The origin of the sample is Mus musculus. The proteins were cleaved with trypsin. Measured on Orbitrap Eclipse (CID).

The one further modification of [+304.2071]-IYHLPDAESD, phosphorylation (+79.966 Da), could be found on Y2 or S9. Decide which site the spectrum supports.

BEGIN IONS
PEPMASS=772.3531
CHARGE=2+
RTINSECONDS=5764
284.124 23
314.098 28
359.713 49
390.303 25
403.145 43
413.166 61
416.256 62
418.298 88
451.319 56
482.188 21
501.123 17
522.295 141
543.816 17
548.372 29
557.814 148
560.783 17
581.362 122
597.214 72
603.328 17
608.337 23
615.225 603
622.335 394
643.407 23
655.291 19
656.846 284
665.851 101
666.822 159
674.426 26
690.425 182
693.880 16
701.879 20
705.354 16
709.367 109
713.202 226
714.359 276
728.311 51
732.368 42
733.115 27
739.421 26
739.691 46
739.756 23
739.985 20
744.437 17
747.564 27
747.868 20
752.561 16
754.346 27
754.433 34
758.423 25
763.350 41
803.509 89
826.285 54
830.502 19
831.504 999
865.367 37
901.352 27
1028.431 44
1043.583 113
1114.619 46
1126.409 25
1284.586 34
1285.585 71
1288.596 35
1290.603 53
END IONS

The residue carrying it is S9: [+304.2071]-IYHLPDAES[+79.9663]D. The modification must be on S9, not on Y2, to fit b8++ at 622.335, y6 at 713.202 and b4 at 831.504.

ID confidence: 99%
Fragment assignments: b4 at 831.504, y6-H3PO4 at 615.225, b8++ at 622.335, b9-H3PO4++ at 656.846, y6 at 713.202, a3 at 690.425, b7++ at 557.814, b6++ at 522.295, b2 at 581.362, b6 at 1043.583, a4 at 803.509, b1 at 418.298, int(PDAE) at 413.166, y7 at 826.285, y7-H3PO4 at 728.311, b7 at 1114.619, y9-H3PO4 at 1028.431, y4-H3PO4 at 403.145, precursor-H2O++ at 763.350, y8-H3PO4 at 865.367, y9 at 1126.409, a1 at 390.303, int(PDA) at 284.124, y4 at 501.123